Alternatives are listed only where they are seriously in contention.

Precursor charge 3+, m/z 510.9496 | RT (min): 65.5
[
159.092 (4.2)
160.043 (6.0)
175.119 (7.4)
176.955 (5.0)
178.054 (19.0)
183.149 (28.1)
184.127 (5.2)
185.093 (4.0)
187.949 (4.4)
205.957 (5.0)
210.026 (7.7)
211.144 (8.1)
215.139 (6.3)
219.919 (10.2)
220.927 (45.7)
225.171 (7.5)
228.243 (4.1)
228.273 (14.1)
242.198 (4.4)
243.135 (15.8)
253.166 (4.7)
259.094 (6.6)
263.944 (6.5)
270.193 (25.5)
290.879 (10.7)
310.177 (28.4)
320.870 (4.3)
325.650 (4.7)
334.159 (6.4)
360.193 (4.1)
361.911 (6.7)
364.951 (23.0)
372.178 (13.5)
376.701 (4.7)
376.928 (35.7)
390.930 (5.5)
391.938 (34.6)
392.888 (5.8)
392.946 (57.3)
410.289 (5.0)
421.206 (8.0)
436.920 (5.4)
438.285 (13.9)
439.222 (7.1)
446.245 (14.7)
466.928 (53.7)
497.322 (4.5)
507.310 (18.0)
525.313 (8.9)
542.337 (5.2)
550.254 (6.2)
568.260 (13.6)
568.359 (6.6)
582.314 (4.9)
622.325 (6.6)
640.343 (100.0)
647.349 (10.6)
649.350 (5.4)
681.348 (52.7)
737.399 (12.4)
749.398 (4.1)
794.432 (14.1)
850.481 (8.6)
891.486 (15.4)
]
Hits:
#1 RLPASDPILEEYK, probability 90%
Calculated monoisotopic mass: 1529.8090 Da; Backbone bonds with an ion: 10 of 12; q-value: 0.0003; Neutral mass: 1529.827 Da
Assigned peaks: 175.119 -> b3-H2O 2+, 183.149 -> internal LP-CO, 184.127 -> b3 2+, 211.144 -> internal LP, 215.139 -> internal LE-CO, 242.198 -> a2, 243.135 -> internal LE, 253.166 -> b2-NH3, 259.094 -> internal EE, 270.193 -> b2, 310.177 -> y2, 360.193 -> b7-H2O 2+, 372.178 -> internal LEE, 410.289 -> a4, 421.206 -> y3-H2O, 438.285 -> b4, 439.222 -> y3, 446.245 -> y7 2+, 497.322 -> a5, 507.310 -> b5-H2O, 525.313 -> b5, 550.254 -> y4-H2O, 568.260 -> y4, 582.314 -> internal PILEE, 622.325 -> b6-H2O, 640.343 -> b6, 681.348 -> y5, 737.399 -> b7, 794.432 -> y6, 850.481 -> b8, 891.486 -> y7

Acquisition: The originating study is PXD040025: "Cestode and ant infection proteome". The analysed material came from Temnothorax nylanderi. The digestion used trypsin. Instrument: Q Exactive HF, HCD.